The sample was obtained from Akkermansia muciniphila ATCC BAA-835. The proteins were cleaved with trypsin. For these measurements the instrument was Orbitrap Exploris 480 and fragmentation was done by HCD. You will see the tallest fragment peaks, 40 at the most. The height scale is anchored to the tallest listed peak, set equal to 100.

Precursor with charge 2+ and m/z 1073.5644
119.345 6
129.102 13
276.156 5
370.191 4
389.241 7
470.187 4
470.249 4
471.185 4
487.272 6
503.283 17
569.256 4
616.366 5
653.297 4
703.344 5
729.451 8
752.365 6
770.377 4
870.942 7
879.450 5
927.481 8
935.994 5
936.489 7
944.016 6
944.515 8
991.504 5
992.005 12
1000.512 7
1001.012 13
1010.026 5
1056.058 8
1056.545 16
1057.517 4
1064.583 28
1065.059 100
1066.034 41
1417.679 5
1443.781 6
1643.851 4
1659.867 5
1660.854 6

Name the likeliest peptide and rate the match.
QMKVTDETVRNDLINLEK
Conf.: almost certain

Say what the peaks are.
- 129.102: y1-H2O+
- 276.156: y2+
- 370.191: b3-H2O+
- 389.241: y3+
- 470.249: b4-NH3+
- 487.272: b4+
- 503.283: y4+
- 616.366: y5+
- 703.344: b6+
- 729.451: y6+
- 870.942: b15-NH3++
- 879.450: b15++
- 927.481: b16-NH3++
- 935.994: b16++
- 936.489: b16++ isotope
- 944.016: y16++
- 944.515: y16++ isotope
- 991.504: b17-H2O++
- 992.005: b17-NH3++
- 1000.512: b17++
- 1001.012: y17-NH3++
- 1065.059: prec-NH3++
- 1417.679: b12+
- 1443.781: y12+
- 1643.851: b14+
- 1659.867: y14+